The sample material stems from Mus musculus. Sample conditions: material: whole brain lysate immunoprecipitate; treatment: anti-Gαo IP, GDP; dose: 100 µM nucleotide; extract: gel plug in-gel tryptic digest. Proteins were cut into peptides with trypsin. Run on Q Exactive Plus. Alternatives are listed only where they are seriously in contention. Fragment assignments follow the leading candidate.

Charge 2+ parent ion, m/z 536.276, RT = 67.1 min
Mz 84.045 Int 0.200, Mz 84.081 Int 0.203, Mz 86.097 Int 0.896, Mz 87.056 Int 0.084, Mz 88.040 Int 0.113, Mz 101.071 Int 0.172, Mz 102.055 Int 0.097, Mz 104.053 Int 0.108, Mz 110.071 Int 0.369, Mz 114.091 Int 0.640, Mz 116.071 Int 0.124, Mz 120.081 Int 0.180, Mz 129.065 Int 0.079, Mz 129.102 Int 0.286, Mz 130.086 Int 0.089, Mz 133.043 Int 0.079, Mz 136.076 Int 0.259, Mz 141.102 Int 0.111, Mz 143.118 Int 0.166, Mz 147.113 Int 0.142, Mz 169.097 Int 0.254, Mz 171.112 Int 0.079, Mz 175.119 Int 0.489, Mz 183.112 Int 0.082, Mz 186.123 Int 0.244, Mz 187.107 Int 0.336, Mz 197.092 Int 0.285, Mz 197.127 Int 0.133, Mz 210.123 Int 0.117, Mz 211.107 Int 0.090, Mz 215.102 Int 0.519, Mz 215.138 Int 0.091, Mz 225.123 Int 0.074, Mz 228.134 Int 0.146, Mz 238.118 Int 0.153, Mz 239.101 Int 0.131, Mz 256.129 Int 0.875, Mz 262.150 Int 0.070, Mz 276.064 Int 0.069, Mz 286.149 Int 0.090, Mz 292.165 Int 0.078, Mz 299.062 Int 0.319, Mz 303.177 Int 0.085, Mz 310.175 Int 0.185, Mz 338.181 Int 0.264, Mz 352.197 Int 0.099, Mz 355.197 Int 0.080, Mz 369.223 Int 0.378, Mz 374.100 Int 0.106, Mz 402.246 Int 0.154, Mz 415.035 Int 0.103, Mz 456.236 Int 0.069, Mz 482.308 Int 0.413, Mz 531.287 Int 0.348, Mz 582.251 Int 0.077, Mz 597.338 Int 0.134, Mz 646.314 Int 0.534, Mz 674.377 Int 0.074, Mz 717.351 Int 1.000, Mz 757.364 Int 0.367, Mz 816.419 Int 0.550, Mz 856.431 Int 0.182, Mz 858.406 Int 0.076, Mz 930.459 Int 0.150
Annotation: 175.119 y1+; 303.177 y2+; 402.246 y3+; 531.287 y4+; 646.314 y5+; 717.351 y6+; 816.419 y7+; 930.459 y8+; 256.129 b2+; 355.197 b3+; 286.149 y2-NH3+; 238.118 b2-H2O+; 239.101 b2-NH3+; 114.091 a1+; 228.134 a2+; 84.045 imm(E-H2O); 87.056 imm(N); 88.040 imm(D); 101.071 imm(Q); 102.055 imm(E)
Proposed peptides:
  [Acetyl]-VNVADEVQR (80%)